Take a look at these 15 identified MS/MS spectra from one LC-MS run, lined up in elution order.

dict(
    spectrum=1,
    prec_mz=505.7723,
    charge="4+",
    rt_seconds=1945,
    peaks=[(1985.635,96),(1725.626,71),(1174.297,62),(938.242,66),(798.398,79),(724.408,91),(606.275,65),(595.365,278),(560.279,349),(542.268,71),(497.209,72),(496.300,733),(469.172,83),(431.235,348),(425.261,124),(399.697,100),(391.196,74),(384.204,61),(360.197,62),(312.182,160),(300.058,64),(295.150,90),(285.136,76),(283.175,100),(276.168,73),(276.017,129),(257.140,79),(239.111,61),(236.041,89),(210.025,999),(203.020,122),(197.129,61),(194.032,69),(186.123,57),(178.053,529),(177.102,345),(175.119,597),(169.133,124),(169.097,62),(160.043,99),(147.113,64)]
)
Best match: (+42.01)-AFKDPGKAPVDQEVAIHR
Certainty: fairly high
Formula: C90H142N26O27
Cleavages seen: 6 of 17
Organism: Xenopus laevis
Stretches of unproven order: A1-Q12
Marked peaks:
496.300	y4
175.119	y1
595.365	y5
312.182	y2
425.261	y3
283.175	internal PGK
724.408	y6
295.150	y2-17
798.398	b15^2
391.196	internal FKD

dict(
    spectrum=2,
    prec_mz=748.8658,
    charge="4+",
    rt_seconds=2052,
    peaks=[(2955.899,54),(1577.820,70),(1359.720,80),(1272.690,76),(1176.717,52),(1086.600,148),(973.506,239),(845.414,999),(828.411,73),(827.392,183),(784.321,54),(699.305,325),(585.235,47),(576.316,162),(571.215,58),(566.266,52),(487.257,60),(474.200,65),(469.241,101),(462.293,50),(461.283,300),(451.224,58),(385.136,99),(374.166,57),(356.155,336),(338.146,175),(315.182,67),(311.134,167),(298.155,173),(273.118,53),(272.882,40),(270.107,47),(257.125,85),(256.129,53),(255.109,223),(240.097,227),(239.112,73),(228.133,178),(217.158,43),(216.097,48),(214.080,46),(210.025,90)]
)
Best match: NASTINSGSQQQAQSMSSVIKPGDDWKK
Certainty: fairly high
Formula: C124H202N38O46S
Cleavages seen: 10 of 27
Organism: Xenopus laevis
Stretches of unproven order: N1-S3, N6-M16, S18-V19, P22-D24, W26-K28
Marked peaks:
845.414	y7
356.155	b4-18
699.305	internal PGDDWK
461.283	y3
973.506	y8
255.109	b3-18
827.392	y7-18
228.133	internal IN
576.316	y4
1086.600	y9
469.241	b5-18
385.136	internal PGDD
257.125	internal QQ
1359.720	y12
1272.690	y11
315.182	internal WK
487.257	b5
571.215	internal PGDDW
374.166	b4
273.118	b3
216.097	internal SQ
270.107	internal PGD

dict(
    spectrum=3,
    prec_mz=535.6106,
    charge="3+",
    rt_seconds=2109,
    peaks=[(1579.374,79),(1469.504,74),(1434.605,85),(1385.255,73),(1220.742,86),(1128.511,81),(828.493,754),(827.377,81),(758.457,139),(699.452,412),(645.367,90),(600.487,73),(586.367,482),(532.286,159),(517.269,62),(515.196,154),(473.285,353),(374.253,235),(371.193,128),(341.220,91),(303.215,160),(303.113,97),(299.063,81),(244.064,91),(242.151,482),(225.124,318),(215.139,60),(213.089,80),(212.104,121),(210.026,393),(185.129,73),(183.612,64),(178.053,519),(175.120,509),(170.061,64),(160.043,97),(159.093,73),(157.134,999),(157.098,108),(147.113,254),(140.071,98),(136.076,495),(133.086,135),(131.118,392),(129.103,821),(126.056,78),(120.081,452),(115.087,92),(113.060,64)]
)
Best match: AIQTMNGMLLNDRK
Certainty: fairly high
Formula: C66H117N21O21S2
Cleavages seen: 6 of 13
Stretches of unproven order: A1-I2, Q3-M8, N11-D12
Marked peaks:
157.134	a2
129.103	y1-18
147.113	y1
303.215	y2
532.286	y4
758.457	y6
645.367	y5
185.129	b2

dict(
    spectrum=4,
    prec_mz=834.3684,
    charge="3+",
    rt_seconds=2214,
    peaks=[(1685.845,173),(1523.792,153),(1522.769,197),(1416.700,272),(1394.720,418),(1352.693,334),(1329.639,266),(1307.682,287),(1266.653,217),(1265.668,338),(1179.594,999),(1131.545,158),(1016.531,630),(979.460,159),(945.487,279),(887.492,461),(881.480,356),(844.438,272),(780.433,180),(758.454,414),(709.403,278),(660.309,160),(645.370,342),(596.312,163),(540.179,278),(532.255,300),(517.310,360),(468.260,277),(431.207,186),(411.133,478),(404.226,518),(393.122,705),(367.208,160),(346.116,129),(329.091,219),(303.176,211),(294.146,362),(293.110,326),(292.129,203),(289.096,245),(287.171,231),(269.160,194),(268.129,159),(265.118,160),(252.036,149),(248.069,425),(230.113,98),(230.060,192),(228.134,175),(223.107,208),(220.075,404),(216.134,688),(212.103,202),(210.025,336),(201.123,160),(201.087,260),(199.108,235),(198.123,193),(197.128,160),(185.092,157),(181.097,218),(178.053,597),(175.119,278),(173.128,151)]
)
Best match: C(+57.02)SYEGC(+57.02)QTVSPTWTALQTHM(+15.99)K
Certainty: high
Formula: C105H161N29O36S3
Cleavages seen: 12 of 20
Stretches of unproven order: C1-S2, G5-V9, P11-T12, A15-L16, M20-K21
Marked peaks:
393.122	b3-18
411.133	b3
248.069	b2
220.075	a2
294.146	y2
881.480	y8-64
1265.668	y11-64
1352.693	y12-64
532.255	y4
945.487	y8
709.403	y6-64
540.179	b4
1416.700	y12
844.438	y7
1329.639	y11
230.060	b2-18
431.207	y3
780.433	y7-64
596.312	y5-64
367.208	y3-64
660.309	y5
1131.545	y9
346.116	internal GC(+57.02)Q

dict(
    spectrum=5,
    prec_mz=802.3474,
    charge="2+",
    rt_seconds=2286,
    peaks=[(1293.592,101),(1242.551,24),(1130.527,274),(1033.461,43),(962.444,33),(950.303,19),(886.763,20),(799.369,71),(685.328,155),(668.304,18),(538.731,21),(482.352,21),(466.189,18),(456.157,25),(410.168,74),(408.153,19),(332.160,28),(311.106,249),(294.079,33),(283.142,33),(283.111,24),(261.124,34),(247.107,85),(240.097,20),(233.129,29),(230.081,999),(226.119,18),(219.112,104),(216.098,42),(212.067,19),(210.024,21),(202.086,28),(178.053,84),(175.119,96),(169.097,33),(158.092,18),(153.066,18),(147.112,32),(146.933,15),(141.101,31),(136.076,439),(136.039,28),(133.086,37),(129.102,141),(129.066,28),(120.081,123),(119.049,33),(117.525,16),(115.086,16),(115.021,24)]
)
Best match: YM(+15.99)YPAYNPYSYR
Certainty: high
Formula: C76H98N16O21S
Cleavages seen: 7 of 11
Stretches of unproven order: Y1-M2, P8-Y11
Marked peaks:
136.076	Y immonium
1130.527	y9
311.106	b2
685.328	y5
1293.592	y10
175.119	y1
247.107	b2-64
410.168	b3-64
799.369	y6
1033.461	y8
962.444	y7
332.160	internal YPA
456.157	b3-18
283.111	a2
158.092	y1-17
668.304	y5-17

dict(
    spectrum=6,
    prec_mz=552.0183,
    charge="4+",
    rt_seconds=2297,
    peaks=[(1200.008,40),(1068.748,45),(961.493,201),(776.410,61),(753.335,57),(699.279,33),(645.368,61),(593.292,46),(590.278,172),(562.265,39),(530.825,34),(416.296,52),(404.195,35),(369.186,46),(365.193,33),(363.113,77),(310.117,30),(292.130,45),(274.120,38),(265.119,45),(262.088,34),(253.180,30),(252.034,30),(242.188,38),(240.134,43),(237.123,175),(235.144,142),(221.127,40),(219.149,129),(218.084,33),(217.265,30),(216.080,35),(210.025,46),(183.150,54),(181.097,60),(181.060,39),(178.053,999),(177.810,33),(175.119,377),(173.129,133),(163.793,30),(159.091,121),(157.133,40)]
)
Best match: KC(+57.02)MAVYQTYVNAMNDKIR
Certainty: fairly high
Formula: C94H153N27O28S3
Cleavages seen: 7 of 17
Stretches of unproven order: K1-V5, Q7-V10, N11-A12, N14-D15, K16-I17
Marked peaks:
175.119	y1
961.493	y8
590.278	b5
363.113	internal C(+57.02)MA
645.368	y5
776.410	y6
753.335	b6
416.296	y3

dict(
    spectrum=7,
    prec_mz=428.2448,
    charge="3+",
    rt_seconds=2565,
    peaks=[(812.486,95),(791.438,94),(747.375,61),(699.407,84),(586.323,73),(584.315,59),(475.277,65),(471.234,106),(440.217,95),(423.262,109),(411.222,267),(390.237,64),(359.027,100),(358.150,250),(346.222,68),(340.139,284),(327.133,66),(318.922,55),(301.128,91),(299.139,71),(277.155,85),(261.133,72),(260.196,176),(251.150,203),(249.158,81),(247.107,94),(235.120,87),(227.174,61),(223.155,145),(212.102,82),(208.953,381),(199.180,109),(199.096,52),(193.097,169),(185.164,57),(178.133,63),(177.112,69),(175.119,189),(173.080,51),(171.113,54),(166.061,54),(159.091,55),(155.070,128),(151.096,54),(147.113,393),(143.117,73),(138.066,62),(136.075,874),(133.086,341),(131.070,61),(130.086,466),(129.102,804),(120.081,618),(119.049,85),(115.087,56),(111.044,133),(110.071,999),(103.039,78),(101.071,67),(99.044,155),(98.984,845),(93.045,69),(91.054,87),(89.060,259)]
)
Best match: IGYHLLYYLK
Certainty: high
Formula: C65H95N13O14
Cleavages seen: 8 of 9
Stretches of unproven order: I1-G2
Marked peaks:
110.071	H immonium
136.075	Y immonium
129.102	y1-18
130.086	y1-17
147.113	y1
358.150	internal GYH
260.196	y2
423.262	y3
471.234	b4
812.486	y6
440.217	internal LYY
699.407	y5
586.323	y4
143.117	a2
475.277	y7^2
390.237	internal LLY
584.315	b5
171.113	b2

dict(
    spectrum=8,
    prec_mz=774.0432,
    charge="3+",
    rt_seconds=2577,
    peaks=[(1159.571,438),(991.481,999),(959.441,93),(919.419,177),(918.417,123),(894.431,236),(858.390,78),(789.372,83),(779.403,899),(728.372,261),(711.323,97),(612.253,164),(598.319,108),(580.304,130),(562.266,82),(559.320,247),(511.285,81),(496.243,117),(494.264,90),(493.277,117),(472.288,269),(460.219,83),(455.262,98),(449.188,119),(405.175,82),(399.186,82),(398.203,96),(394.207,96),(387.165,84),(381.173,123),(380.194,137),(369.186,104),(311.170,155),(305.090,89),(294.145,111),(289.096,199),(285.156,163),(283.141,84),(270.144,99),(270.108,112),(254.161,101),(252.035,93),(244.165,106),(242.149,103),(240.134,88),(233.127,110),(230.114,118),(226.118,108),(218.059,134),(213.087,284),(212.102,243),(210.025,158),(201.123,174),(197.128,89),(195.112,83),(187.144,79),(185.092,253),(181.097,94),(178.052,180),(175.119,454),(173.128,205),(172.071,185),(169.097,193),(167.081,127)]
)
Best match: QTVSISLSGC(+57.02)QPAPDGYSPSLR
Certainty: fairly high
Formula: C98H158N28O35S
Cleavages seen: 8 of 21
Stretches of unproven order: Q1-T2, V3-Q11, P12-A13, G16-Y17, P19-L21
Marked peaks:
991.481	y9
779.403	y7
175.119	y1
1159.571	y11
213.087	b2-17
472.288	y4
185.092	internal SP
559.320	y5
212.102	b2-18
894.431	y8
173.128	internal TV-28
289.096	internal C(+57.02)Q
169.097	internal PA
201.123	internal TV
311.170	b3-18
218.059	internal GC(+57.02)
167.081	internal SP-18
230.114	b2
496.243	y9^2
270.108	internal PDG
598.319	b6-18
226.118	internal QP
455.262	y4-17
394.207	internal QPAP
398.203	b4-18
305.090	internal SGC(+57.02)
405.175	internal GYSP
399.186	b4-17
511.285	b5-18

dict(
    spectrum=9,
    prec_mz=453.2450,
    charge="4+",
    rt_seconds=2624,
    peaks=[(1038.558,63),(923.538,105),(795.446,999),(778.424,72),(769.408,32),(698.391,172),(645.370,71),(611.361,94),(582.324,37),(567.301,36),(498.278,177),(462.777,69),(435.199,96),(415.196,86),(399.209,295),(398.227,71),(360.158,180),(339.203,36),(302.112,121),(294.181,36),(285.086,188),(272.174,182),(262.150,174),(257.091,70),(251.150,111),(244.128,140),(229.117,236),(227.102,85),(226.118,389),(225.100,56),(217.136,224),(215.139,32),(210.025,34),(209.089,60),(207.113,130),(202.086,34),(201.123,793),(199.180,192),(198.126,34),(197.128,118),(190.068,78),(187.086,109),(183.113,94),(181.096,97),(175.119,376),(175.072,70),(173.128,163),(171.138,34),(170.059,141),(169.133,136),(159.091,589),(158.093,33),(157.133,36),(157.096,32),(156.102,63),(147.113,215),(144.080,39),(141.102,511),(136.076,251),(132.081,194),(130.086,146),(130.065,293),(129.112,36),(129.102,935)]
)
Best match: IWDIMLDKPSLVHSR
Certainty: high
Formula: C82H132N22O22S
Cleavages seen: 10 of 14
Stretches of unproven order: I1-D3, I4-L6
Marked peaks:
795.446	y7
159.091	W immonium
175.119	y1
399.209	y3
272.174	a2
360.158	internal DIM
498.278	y4
262.150	y2
698.391	y6
923.538	y8
611.361	y5
415.196	b3
778.424	y7-17
398.227	y7^2
1038.558	y9
129.112	R immonium
158.093	y1-17

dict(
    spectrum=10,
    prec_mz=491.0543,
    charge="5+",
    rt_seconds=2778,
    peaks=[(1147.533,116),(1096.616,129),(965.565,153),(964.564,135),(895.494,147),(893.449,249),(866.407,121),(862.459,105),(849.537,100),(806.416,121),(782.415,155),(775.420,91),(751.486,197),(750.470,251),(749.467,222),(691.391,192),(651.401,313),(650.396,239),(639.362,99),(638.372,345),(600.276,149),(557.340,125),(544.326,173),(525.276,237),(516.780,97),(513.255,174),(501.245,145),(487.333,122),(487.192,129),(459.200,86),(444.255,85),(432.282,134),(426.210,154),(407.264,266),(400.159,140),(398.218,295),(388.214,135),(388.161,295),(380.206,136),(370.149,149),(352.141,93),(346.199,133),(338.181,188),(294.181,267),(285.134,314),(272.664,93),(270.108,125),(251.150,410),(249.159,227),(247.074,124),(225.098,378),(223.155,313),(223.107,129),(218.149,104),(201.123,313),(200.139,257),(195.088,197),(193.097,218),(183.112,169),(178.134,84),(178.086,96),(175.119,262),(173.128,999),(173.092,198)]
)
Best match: IYSHIVRPGDLSGYSDFHLFK
Certainty: fairly high
Formula: C115H167N29O31
Cleavages seen: 8 of 20
Stretches of unproven order: I1-H4, I5-D10, L11-Y14, F20-K21
Marked peaks:
294.181	y2
407.264	y3
893.449	y7
249.159	a2
691.391	y5
544.326	y4
501.245	b4
380.206	b10^3
346.199	y5^2
806.416	y6
272.664	y4^2

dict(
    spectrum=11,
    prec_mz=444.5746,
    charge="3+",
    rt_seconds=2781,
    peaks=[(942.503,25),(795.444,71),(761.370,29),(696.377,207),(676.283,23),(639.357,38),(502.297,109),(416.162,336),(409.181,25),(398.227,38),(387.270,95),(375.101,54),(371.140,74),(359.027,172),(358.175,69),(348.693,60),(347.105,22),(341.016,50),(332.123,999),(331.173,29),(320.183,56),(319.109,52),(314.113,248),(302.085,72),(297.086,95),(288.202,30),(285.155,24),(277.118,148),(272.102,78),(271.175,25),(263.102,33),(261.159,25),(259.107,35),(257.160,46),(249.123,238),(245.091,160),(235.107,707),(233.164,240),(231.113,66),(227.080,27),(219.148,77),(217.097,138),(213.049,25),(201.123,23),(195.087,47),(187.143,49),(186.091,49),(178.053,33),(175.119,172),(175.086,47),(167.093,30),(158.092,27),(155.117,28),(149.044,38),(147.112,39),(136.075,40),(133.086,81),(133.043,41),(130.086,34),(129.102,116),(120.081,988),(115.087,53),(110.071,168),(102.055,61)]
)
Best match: LFEFVGHDVLR
Certainty: high
Formula: C63H94N16O16
Cleavages seen: 9 of 10
Stretches of unproven order: L1-F2
Marked peaks:
120.081	F immonium
233.164	a2
696.377	y6
175.119	y1
110.071	H immonium
502.297	y4
387.270	y3
795.444	y7
102.055	E immonium
348.693	y6^2
320.183	y5^2
639.357	y5
398.227	y7^2
288.202	y2
158.092	y1-17
261.159	b2
942.503	y8
409.181	internal VGHD
271.175	y2-17

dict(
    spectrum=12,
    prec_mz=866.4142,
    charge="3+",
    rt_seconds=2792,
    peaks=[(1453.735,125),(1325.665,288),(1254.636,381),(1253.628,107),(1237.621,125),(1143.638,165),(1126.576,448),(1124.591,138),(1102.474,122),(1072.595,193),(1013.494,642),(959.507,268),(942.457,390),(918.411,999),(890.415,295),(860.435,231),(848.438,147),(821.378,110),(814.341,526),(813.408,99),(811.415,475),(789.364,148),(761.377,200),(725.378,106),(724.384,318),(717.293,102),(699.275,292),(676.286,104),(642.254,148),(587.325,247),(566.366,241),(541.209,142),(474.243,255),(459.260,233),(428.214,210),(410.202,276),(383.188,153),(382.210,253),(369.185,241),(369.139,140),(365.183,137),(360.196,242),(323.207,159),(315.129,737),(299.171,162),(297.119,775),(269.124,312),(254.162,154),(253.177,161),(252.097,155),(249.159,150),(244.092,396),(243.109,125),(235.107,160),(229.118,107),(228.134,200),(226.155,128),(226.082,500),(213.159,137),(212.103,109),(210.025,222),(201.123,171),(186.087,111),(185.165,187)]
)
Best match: ENALVQMADATQAQLAMSHLNGQR
Certainty: fairly high
Also possible: ENALVQMADGNQAQLAMSHLNGQR via the M+1 peak (very low)
Another sequence also explains some of the peaks.
Formula: C106H177N35O37S2
Cleavages seen: 15 of 23
Stretches of unproven order: E1-N2, V5-D9, A10-T11, G22-R24
Marked peaks, assuming the first:
297.119	b3-18
315.129	b3
1013.494	y9
226.082	b2-18
811.415	y7
1126.576	y10
244.092	b2
942.457	y8
1254.636	y11
724.384	y6
1325.665	y12
410.202	b4-18
474.243	y4
587.325	y5
360.196	y3
428.214	b4
228.134	internal VQ
185.165	internal LV-28
299.171	internal NAL
213.159	internal LV
1453.735	y13
186.087	internal NA
813.408	y15^2

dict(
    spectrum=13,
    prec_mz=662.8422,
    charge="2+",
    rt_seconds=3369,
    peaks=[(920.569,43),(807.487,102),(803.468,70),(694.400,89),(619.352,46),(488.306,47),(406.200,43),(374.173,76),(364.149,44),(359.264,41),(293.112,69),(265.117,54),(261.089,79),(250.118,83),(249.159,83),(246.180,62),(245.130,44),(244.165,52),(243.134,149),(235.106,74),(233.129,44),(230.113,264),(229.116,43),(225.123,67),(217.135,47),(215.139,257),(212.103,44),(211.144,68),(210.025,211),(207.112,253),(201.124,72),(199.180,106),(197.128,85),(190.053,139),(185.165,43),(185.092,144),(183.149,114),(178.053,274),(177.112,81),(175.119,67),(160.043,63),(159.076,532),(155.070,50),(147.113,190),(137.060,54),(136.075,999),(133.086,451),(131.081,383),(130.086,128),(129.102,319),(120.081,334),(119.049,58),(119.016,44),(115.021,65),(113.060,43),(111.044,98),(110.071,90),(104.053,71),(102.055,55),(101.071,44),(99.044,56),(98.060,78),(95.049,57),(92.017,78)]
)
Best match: SAAYEALMEIVK
Certainty: high
Formula: C59H97N13O19S
Cleavages seen: 8 of 11
Stretches of unproven order: S1-A2, Y4-E5, A6-L7
Marked peaks:
136.075	Y immonium
159.076	b2
131.081	a2
129.102	y1-18
230.113	b3
147.113	y1
130.086	y1-17
374.173	internal LME
104.053	M immonium
803.468	y7
246.180	y2
102.055	E immonium
488.306	y4
619.352	y5
364.149	internal AYE
212.103	b3-18
359.264	y3

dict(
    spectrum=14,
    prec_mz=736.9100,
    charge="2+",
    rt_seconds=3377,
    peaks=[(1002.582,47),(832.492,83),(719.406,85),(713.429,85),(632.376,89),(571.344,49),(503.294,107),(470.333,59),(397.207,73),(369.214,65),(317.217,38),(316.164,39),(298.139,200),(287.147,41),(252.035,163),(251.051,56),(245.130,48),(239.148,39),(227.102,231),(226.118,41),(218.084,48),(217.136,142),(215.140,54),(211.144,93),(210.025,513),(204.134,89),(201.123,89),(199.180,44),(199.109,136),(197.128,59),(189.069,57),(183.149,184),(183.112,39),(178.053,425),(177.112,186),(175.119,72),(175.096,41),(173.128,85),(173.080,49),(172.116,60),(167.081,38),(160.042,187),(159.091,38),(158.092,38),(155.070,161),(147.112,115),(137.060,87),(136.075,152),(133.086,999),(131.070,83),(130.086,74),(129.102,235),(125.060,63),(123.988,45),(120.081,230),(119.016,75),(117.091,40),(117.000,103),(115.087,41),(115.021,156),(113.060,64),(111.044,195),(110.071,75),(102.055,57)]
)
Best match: MLPEAVISPFAIGK
Certainty: fairly high
Formula: C69H113N15O18S
Cleavages seen: 7 of 13
Organism: Xenopus laevis
Stretches of unproven order: M1-L2, P3-V6, P9-A11
Marked peaks:
129.102	y1-18
120.081	F immonium
217.136	a2
147.112	y1
204.134	y2
632.376	y6
719.406	y7
832.492	y8
130.086	y1-17
102.055	E immonium
245.130	b2
317.217	y3

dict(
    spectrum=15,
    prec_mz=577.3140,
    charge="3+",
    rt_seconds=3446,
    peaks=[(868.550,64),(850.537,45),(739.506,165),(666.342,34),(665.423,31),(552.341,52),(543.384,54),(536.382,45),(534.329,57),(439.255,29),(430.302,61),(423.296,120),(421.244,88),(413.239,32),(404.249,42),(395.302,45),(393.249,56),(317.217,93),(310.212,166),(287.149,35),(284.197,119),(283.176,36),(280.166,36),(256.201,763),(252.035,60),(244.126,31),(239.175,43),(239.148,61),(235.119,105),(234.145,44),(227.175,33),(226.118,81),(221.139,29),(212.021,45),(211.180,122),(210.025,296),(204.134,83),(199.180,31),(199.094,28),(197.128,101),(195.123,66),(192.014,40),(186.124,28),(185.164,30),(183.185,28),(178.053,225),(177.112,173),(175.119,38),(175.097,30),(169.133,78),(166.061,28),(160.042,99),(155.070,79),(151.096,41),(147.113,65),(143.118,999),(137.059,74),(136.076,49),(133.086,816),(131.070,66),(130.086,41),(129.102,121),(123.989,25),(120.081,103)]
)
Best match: GSVLPHFNVLFDGLSK
Certainty: fairly high
Formula: C81H124N20O22
Cleavages seen: 5 of 15
Stretches of unproven order: G1-V3, L4-L10, F11-D12, G13-L14
Marked peaks:
129.102	y1-18
120.081	F immonium
226.118	b3-18
147.113	y1
234.145	y2
404.249	y4
130.086	y1-17
666.342	y6
244.126	b3

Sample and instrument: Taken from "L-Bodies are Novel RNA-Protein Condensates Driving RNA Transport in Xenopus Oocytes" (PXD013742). Species: Xenopus laevis. Sample details: material: oocyte lysate, cross-linked, size-exclusion void-volume fractions; time: stage II oocyte. Peptides were generated by digestion with trypsin. What were the spectra measured on? Q Exactive.